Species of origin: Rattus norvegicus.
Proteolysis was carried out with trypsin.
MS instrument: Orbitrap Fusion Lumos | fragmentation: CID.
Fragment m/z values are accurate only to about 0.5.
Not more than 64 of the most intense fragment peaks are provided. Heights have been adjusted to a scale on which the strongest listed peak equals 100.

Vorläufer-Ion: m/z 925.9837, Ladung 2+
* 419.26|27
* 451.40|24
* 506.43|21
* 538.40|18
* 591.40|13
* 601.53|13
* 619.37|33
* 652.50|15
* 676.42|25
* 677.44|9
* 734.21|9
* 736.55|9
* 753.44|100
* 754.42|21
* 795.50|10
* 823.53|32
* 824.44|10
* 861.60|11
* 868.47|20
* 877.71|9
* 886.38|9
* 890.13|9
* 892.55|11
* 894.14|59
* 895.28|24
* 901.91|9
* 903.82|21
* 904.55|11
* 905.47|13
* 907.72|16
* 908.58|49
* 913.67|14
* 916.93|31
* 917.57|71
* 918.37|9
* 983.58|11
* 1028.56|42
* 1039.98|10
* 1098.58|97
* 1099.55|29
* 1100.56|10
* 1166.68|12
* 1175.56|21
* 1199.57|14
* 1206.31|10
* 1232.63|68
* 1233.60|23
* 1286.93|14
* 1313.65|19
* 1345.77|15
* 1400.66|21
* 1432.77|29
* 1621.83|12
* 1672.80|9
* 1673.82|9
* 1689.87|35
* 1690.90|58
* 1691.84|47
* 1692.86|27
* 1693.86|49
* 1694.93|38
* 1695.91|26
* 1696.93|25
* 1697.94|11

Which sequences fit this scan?
(+304.21)-NSLGFC(+57.02)DTNSK(+304.21)
P(correct): 0.99
Alternative assignments: none close

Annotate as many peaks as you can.
419.26: b1
451.40: y1
506.43: b2
538.40: y2
591.40: a3
601.53: b3-H2O
619.37: b3
652.50: y3
676.42: b4
677.44: b4 isotope
736.55: y4-NH3
753.44: y4
754.42: y4 isotope
795.50: a5
823.53: b5
824.44: b5 isotope
868.47: y5
916.93: precursor-H2O^2+
983.58: b6
1028.56: y6
1098.58: b7
1099.55: b7 isotope
1175.56: y7
1199.57: b8
1232.63: y8
1233.60: y8 isotope
1313.65: b9
1345.77: y9
1400.66: b10
1432.77: y10

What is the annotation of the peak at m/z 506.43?
m/z 506.43 is labelled b2, which refers to the first 2 residues (NS), charge 1+.

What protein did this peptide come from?
Complement C1q subcomponent subunit A (C1qa, P31720), residues 185 to 195.